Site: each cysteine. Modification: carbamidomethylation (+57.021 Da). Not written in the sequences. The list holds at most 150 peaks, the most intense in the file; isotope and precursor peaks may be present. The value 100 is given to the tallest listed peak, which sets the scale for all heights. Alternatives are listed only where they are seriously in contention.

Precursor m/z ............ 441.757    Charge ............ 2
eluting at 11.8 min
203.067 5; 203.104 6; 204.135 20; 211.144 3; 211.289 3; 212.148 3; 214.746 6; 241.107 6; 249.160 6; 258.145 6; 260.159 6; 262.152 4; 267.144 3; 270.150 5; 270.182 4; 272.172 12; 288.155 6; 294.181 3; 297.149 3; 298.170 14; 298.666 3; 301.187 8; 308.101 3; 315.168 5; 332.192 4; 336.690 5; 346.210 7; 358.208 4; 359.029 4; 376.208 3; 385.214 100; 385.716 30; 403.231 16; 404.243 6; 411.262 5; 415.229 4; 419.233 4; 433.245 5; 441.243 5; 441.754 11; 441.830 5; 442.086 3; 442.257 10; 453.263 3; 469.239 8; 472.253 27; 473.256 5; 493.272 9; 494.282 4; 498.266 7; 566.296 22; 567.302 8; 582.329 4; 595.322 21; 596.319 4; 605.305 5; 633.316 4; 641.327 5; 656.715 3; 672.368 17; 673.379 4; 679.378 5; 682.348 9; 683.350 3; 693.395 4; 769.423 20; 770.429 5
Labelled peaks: y2 (204.135); y3 (301.187); y4 (358.208); y5 (415.229); y6 (472.253); y7 (672.368); y7^2 (336.690); y8 (769.423); y8^2 (385.214); b2 (211.144); b3 (411.262); b6 (582.329); b7 (679.378); precursor-NH3^2 (433.245); precursor^2 (441.754); internal K(lac)G (258.145); internal K(lac)GG (315.168); internal PK(lac)GGG (469.239); internal PK(lac)GGGP (566.296); y8^2 13C (385.716); precursor^2 13C (442.257); y6 13C (473.256); internal PK(lac)GGGP 13C (567.302); y8 13C (770.429)
Match: LPK(lac)GGGPGK
Probability: 0.90
PTMs: lactylation on K3; Monoisotopic mass: 881.4971 Da; Matched intensity: 58%; Bonds covered: 7 of 8; Stretches of unproven order: G8-K9

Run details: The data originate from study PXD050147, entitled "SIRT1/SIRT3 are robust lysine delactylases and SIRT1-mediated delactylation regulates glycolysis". Sample organism: Homo sapiens. Conditions of this sample: strain: HepG2; material: cells; health: hepatoblastoma; genotype: SIRT1 knockout; extract: lysine lactylation peptide enrichment (pan anti-Kla). The proteins were cleaved with trypsin. The instrument was Q Exactive HF, and the fragmentation method was HCD.